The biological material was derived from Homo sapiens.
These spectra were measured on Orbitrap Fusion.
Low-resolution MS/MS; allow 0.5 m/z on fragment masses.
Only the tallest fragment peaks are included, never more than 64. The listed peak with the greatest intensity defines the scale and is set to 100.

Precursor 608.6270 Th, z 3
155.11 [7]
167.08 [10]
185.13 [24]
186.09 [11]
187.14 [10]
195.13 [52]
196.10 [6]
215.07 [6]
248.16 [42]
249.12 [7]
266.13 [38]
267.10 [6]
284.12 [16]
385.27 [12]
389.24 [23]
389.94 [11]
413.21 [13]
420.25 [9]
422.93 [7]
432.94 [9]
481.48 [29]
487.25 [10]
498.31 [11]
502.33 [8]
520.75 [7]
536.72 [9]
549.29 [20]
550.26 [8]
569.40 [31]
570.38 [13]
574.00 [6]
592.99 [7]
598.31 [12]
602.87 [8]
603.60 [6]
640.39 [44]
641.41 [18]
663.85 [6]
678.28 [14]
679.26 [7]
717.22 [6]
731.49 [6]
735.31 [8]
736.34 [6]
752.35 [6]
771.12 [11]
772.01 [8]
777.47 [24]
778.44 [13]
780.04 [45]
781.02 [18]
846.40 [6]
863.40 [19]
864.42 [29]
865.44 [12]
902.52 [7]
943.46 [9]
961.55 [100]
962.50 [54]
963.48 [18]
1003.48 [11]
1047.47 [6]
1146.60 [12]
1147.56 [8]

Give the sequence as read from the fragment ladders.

With m/z 608.6270 and charge 3+, the precursor has a neutral mass of 1822.859 Da.

y-ion series, C-terminus onward, starting at 19.018 (water plus a proton):
y? 185.13: +166.11 = a gap that this step does not resolve
y? 385.27: +200.14 = a gap that may be A + E, or L/I + S, or T + V (this step gives no order)
y? 498.31: +113.04 = L/I
y? 569.40: +71.09 = A
y? 640.39: +70.99 = A
y? 777.47: +137.08 = H
y? 864.42: +86.95 = S
y? 961.55: +97.13 = P
y? 1146.60: +185.05 = a gap that may be A + N, or G + K/Q (this step gives no order)
From the final y ion to the full peptide (MH+): 677.27 = a gap that this step does not resolve

Take a proton (1.007) as the start and read the b series from the N-terminus:
b2 195.13: +194.12 = a gap that may be G + H, or P + P (this step gives no order)
b3 266.13: +71.00 = A
b5 420.25: +154.12 = a gap that may be G + P (this step gives no order)
b6 549.29: +129.04 = E
b7 678.28: +128.99 = E
b8 735.31: +57.03 = G
b9 863.40: +128.09 = K/Q
b11 1047.47: +184.07 = a gap that may be A + L/I, or P + S (this step gives no order)

The steps fix (194.12 Da)A(154.12 Da)EEG(K/Q)PSHAAL(200.14 Da)(166.11 Da), where a mass stands for residues that they leave open. Read L as L or I.

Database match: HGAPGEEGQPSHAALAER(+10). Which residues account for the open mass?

Gap 194.12 -> HG (194.080)
Gap 154.12 -> PG (154.074)
Gap 200.14 -> AE (200.080)
Gap 166.11 -> R(+10) (166.109)
Its calculated mass is 1822.859 Da, and the precursor gives 1822.859.

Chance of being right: 99%
Fragment matches: 167.08: a2; 185.13: y1; 195.13: b2; 248.16: b3-H2O; 266.13: b3; 385.27: y3; 389.24: y7++; 420.25: b5; 432.94: y8++; 481.48: y9++; 498.31: y4; 549.29: b6; 550.26: b6 isotope; 569.40: y5; 570.38: y5 isotope; 574.00: y11++; 592.99: b12++; 602.87: parent-H2O+++; 640.39: y6; 641.41: y6 isotope; 663.85: b14++; 678.28: b7; 679.26: b7 isotope; 731.49: y14++; 735.31: b8; 771.12: y15-H2O++; 777.47: y7; 778.44: y7 isotope; 780.04: y15++; 863.40: b9; 864.42: y8; 865.44: y8 isotope; 943.46: b10-NH3 or y9-H2O; 961.55: y9; 962.50: y9 isotope; 1047.47: b11; 1146.60: y11; 1147.56: y11 isotope